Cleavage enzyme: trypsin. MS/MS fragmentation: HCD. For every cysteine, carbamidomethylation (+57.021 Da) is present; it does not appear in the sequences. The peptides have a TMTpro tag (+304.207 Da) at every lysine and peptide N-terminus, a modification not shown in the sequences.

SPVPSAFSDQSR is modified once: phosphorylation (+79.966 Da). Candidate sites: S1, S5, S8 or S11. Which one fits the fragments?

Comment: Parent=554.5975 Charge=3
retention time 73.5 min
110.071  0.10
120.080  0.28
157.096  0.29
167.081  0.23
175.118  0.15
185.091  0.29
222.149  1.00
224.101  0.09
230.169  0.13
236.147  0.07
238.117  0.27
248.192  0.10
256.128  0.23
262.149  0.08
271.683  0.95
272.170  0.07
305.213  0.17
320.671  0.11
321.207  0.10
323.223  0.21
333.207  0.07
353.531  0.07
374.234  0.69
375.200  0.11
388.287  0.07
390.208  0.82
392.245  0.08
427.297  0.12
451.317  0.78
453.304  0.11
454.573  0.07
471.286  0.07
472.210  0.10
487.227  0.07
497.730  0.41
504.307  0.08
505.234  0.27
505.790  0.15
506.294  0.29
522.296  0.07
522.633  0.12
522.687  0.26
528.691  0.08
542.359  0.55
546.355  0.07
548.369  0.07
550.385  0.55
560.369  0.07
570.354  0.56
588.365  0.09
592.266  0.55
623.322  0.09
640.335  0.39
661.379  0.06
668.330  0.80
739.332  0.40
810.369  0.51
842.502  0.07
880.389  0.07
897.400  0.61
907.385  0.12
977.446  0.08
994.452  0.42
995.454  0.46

Evidence: b3 at 668.330, y8 at 897.400 and y9 at 994.452. Fits S1. Does not fit S5. The modification must be on S1, not on S8, to fit y5 at 592.266, b3 at 668.330 and y8 at 897.400. y3 at 390.208, b3 at 668.330 and y8 at 897.400 will fit S1 but will not fit S11. The position is S1, as in S[Phospho]PVPSAFSDQSR.

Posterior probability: 0.99
Peak labels: 175.118 is y1; 262.149 is y2; 390.208 is y3; 505.234 is y4; 592.266 is y5; 739.332 is y6; 810.369 is y7; 897.400 is y8; 994.452 is y9; 497.730 is y9²⁺; 472.210 is b1; 668.330 is b3; 487.227 is y4-H2O; 471.286 is b2-H3PO4; 570.354 is b3-H3PO4; 640.335 is a3; 157.096 is internal-PS-CO; 167.081 is internal-PS-H2O; 185.091 is internal-PS; 238.117 is internal-PSA-H2O; 256.128 is internal-PSA; 120.080 is imm. F; 305.213 is whole tag; 995.454 is y9 iso1